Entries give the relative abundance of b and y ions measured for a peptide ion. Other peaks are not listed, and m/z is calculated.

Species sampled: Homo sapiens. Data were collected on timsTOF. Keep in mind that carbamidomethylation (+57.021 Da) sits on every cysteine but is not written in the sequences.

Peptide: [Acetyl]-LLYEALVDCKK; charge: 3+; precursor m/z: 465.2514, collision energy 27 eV
1) (481.752,8530) [y8++]
2) (550.265,4780) [y4]
3) (563.284,9336) [y9++]
4) (619.826,6177) [y10++]
5) (649.334,7207) [y5]
6) (833.455,10000) [y7]
7) (844.482,7207) [b7]
8) (962.498,5811) [y8]

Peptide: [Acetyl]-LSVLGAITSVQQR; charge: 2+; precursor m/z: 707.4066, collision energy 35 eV
1) (243.134,3801) [b2]
2) (303.178,3472) [y2]
3) (342.202,2935) [b3]
4) (431.236,4504) [y3]
5) (455.286,7109) [b4]
6) (512.308,10000) [b5]
7) (530.305,3018) [y4]
8) (583.345,7354) [b6]
9) (617.337,7026) [y5]
10) (696.429,2273) [b7]
11) (718.384,5703) [y6]
12) (797.477,1198) [b8]
13) (831.468,5083) [y7]
14) (884.509,909) [b9]
15) (902.505,5991) [y8]
16) (959.527,7646) [y9]
17) (1072.611,3430) [y10]
18) (1171.679,1653) [y11]
19) (1258.711,2644) [y12]

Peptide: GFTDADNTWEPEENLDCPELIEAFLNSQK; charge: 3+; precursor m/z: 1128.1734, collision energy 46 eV
1) (275.171,3372) [y2]
2) (306.145,1170) [b3]
3) (362.203,2479) [y3]
4) (421.172,1421) [b4]
5) (476.246,5879) [y4]
6) (492.209,1588) [b5]
7) (525.285,3899) [y9++]
8) (589.330,6572) [y5]
9) (607.236,1031) [b6]
10) (694.875,4680) [y12++]
11) (721.279,4680) [b7]
12) (736.399,5376) [y6]
13) (774.890,3564) [y13++]
14) (807.436,4263) [y7]
15) (822.326,3733) [b8]
16) (832.403,1866) [y14++]
17) (888.945,3286) [y15++]
18) (936.479,4736) [y8]
19) (945.967,1282) [y16++]
20) (1008.406,1978) [b9]
21) (1010.488,2451) [y17++]
22) (1049.563,5068) [y9]
23) (1123.536,10000) [y19++]
24) (1137.448,4177) [b10]
25) (1162.647,2284) [y10]
26) (1188.057,3315) [y20++]
27) (1281.097,2507) [y21++]
28) (1291.689,1978) [y11]
29) (1331.621,1393) [y22++]
30) (1363.544,1978) [b12]
31) (1388.742,3064) [y12]
32) (1492.586,1560) [b13]
33) (1548.773,1476) [y13]
34) (1606.629,1671) [b14]
35) (1663.800,1476) [y14]

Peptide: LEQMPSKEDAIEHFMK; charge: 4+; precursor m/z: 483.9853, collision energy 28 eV
1) (243.134,3306) [b2]
2) (278.153,3440) [y2]
3) (371.193,4656) [b3]
4) (425.222,4497) [y3]
5) (438.226,2512) [y7++]
6) (495.739,5610) [y8++]
7) (502.233,2937) [b4]
8) (562.281,3809) [y4]
9) (565.263,1270) [b10++]
10) (599.286,2117) [b5]
11) (624.308,5820) [y10++]
12) (667.824,2751) [y11++]
13) (686.318,1217) [b6]
14) (686.327,1641) [b12++]
15) (691.323,7539) [y5]
16) (716.350,10000) [y12++]
17) (781.871,2512) [y13++]
18) (804.407,1482) [y6]
19) (814.413,1799) [b7]
20) (875.444,1323) [y7]
21) (910.421,1403) [y15++]
22) (990.471,1164) [y8]
23) (1119.514,1852) [y9]
24) (1129.519,1428) [b10]
25) (1247.609,926) [y10]
26) (1334.641,1217) [y11]

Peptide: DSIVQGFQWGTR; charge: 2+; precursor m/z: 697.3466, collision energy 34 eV
1) (316.150,3235) [b3]
2) (333.188,4541) [y3]
3) (415.219,4956) [b4]
4) (519.267,2463) [y4]
5) (543.277,1617) [b5]
6) (600.299,816) [b6]
7) (647.326,3013) [y5]
8) (747.367,1202) [b7]
9) (794.394,2834) [y6]
10) (851.416,3115) [y7]
11) (875.426,712) [b8]
12) (979.474,10000) [y8]
13) (1061.505,460) [b9]
14) (1078.543,2598) [y9]
15) (1191.627,742) [y10]

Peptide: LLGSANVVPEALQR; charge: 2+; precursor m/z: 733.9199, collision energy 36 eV
1) (227.175,931) [b2]
2) (284.197,381) [b3]
3) (303.178,659) [y2]
4) (371.229,1881) [b4]
5) (416.262,601) [y3]
6) (442.266,297) [b5]
7) (487.299,459) [y4]
8) (556.309,362) [b6]
9) (616.341,323) [y5]
10) (655.377,1803) [b7]
11) (713.394,10000) [y6]
12) (754.446,1041) [b8]
13) (812.462,5542) [y7]
14) (911.531,1047) [y8]
15) (980.541,330) [b10]
16) (1025.574,2050) [y9]
17) (1051.578,226) [b11]
18) (1096.611,886) [y10]
19) (1183.643,472) [y11]
20) (1240.664,840) [y12]
21) (1353.749,291) [y13]

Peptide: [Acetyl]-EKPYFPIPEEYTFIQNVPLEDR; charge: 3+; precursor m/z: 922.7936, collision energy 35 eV
1) (290.146,3408) [y2]
2) (315.166,2568) [y5++]
3) (397.208,1975) [b3]
4) (419.188,2419) [y3]
5) (485.751,2395) [y8++]
6) (532.273,1531) [y4]
7) (542.293,1013) [y9++]
8) (560.271,1037) [b4]
9) (572.290,2815) [b9++]
10) (615.828,1630) [y10++]
11) (629.325,10000) [y5]
12) (636.811,3408) [b10++]
13) (666.351,3062) [y11++]
14) (707.340,2025) [b5]
15) (718.343,914) [b11++]
16) (728.394,2642) [y6]
17) (747.883,1235) [y12++]
18) (768.866,4443) [b12++]
19) (804.393,1357) [b6]
20) (812.404,1951) [y13++]
21) (842.401,2791) [b13++]
22) (842.437,6294) [y7]
23) (876.926,1753) [y14++]
24) (898.943,1678) [b14++]
25) (917.477,2888) [b7]
26) (925.452,2074) [y15++]
27) (962.972,2371) [b15++]
28) (970.495,2864) [y8]
29) (981.994,3013) [y16++]
30) (1014.529,3333) [b8]
31) (1019.993,2419) [b16++]
32) (1030.520,2913) [y17++]
33) (1069.528,1605) [b17++]
34) (1083.579,2074) [y9]
35) (1104.055,2839) [y18++]
36) (1118.054,1531) [b18++]
37) (1143.572,593) [b9]
38) (1174.596,2296) [b19++]
39) (1230.648,1951) [y10]
40) (1234.113,2593) [y20++]
41) (1239.117,1111) [b20++]
42) (1272.615,914) [b10]
43) (1331.695,1753) [y11]
44) (1435.678,568) [b11]
45) (1494.759,1013) [y12]
46) (1536.726,1136) [b12]
47) (1683.794,864) [b13]

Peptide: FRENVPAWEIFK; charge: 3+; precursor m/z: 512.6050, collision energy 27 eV
1) (294.181,2908) [y2]
2) (304.177,3826) [b2]
3) (323.669,5459) [b5++]
4) (361.697,3665) [y5++]
5) (407.265,1394) [y3]
6) (445.742,4065) [y7++]
7) (536.308,3904) [y4]
8) (547.262,10000) [b4]
9) (646.331,4343) [b5]
10) (722.387,8325) [y5]
11) (793.424,2072) [y6]
12) (814.421,2869) [b7]
13) (890.477,5659) [y7]
14) (1000.500,1913) [b8]

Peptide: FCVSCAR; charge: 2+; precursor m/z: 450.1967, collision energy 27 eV
1) (308.106,1194) [b2]
2) (406.187,265) [y3]
3) (407.175,227) [b3]
4) (493.219,3296) [y4]
5) (494.207,1118) [b4]
6) (592.287,10000) [y5]
7) (654.237,324) [b5]
8) (752.318,2825) [y6]

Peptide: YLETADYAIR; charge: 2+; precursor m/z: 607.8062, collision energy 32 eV
1) (277.155,2737) [b2]
2) (288.203,1533) [y2]
3) (359.240,841) [y3]
4) (406.197,533) [b3]
5) (522.303,735) [y4]
6) (578.282,1129) [b5]
7) (637.330,4697) [y5]
8) (693.309,565) [b6]
9) (708.367,4207) [y6]
10) (809.415,5186) [y7]
11) (856.372,352) [b7]
12) (938.458,10000) [y8]
13) (1051.542,511) [y9]